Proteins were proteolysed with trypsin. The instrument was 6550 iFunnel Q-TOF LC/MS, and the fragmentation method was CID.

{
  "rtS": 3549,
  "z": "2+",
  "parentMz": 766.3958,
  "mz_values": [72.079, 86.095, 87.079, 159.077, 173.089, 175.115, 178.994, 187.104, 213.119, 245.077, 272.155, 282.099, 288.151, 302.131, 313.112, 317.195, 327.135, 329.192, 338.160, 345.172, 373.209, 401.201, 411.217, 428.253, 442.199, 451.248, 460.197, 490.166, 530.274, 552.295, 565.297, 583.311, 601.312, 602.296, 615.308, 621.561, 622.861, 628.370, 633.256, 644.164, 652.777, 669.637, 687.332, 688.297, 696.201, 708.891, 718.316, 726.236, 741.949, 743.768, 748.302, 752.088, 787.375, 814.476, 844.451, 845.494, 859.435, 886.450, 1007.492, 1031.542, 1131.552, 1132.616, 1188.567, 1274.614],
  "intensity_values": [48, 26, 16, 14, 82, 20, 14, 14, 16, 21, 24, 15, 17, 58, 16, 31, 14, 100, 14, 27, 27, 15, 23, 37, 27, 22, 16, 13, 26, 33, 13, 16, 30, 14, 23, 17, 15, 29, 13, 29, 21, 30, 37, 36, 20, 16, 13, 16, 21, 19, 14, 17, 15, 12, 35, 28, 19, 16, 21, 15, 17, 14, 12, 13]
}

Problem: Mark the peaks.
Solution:
329.192	y3
173.089	b2
302.131	b3
72.079	Imm-V
428.253	y4
628.370	y6
86.095	Imm-L/I
175.115	y1
1131.552	y10
288.151	int(VST)
401.201	b4
718.316	b7

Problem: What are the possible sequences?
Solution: TAEVSTEWSIVPGR
How sure: 0.99

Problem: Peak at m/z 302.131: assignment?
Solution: The m/z 302.131 peak is b3, meaning the first 3 residues (TAE), charge 1+.

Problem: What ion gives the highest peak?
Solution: That's y3 at m/z 329.192, in other words the last 3 residues (PGR), charge 1+.

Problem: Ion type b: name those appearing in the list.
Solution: b2, b3, b4 and b7.

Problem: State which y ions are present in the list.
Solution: y1, y3, y4, y6 and y10.